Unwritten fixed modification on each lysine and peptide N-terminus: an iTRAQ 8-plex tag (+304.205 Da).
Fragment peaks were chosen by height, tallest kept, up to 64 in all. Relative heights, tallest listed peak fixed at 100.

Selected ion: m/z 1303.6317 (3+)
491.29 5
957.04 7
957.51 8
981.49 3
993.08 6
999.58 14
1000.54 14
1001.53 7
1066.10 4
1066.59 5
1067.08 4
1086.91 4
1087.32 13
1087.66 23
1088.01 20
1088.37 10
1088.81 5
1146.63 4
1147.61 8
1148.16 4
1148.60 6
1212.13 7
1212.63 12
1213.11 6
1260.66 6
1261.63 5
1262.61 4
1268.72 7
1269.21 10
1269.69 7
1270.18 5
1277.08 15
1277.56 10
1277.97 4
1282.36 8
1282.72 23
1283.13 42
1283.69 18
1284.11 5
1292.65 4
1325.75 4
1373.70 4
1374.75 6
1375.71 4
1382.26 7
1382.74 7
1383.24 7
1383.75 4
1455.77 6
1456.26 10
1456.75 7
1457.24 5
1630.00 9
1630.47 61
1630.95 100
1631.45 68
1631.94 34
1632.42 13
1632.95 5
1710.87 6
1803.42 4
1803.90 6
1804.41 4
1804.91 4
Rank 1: ADNNFNKEQQN[Deamidated]AFYEILNM[Oxidation]PNLNEEQR
Conf.: 0.20
Alternative assignments: ADNNFN[Deamidated]KEQQNAFYEILNM[Oxidation]PNLNEEQR - 0.15; ADNNFNKEQ[Deamidated]QNAFYEILNM[Oxidation]PNLNEEQR - 0.15; ADNNFNKEQQ[Deamidated]NAFYEILNM[Oxidation]PNLNEEQR - 0.15
The peaks do not settle the modification site.
Peak labels for the first candidate:
491.29 5 b2
957.04 7 b11 2+
957.51 8 none
981.49 3 y8-H2O
993.08 6 none
999.58 14 y8
1000.54 14 none
1001.53 7 none
1066.10 4 b13 2+
1066.59 5 none
1067.08 4 none
1086.91 4 none
1087.32 13 none
1087.66 23 none
1088.01 20 none
1088.37 10 none
1088.81 5 none
1146.63 4 y9
1147.61 8 b14 2+
1148.16 4 none
1148.60 6 none
1212.13 7 b15 2+
1212.63 12 none
1213.11 6 none
1260.66 6 y10
1261.63 5 y10 13C
1262.61 4 none
1268.72 7 b16 2+
1269.21 10 none
1269.69 7 none
1270.18 5 none
1277.08 15 none
1277.56 10 none
1277.97 4 none
1282.36 8 none
1282.72 23 none
1283.13 42 none
1283.69 18 none
1284.11 5 none
1292.65 4 none
1325.75 4 none
1373.70 4 y11
1374.75 6 none
1375.71 4 none
1382.26 7 b18 2+
1382.74 7 none
1383.24 7 none
1383.75 4 none
1455.77 6 b19 2+
1456.26 10 none
1456.75 7 none
1457.24 5 none
1630.00 9 none
1630.47 61 none
1630.95 100 none
1631.45 68 none
1631.94 34 none
1632.42 13 none
1632.95 5 none
1710.87 6 none
1803.42 4 none
1803.90 6 b25 2+
1804.41 4 none
1804.91 4 none

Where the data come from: This one is from Mus musculus. Sample details: strain: Ht22; material: cells; extract: PI3K p85 immunoprecipitate; mixed channels: astrocyte conditioned media x3, cell-free media x3, blocking-peptide negative control. Protease: trypsin. Run on Orbitrap Fusion, fragmented with CID. Fragment m/z values are accurate only to about 0.5.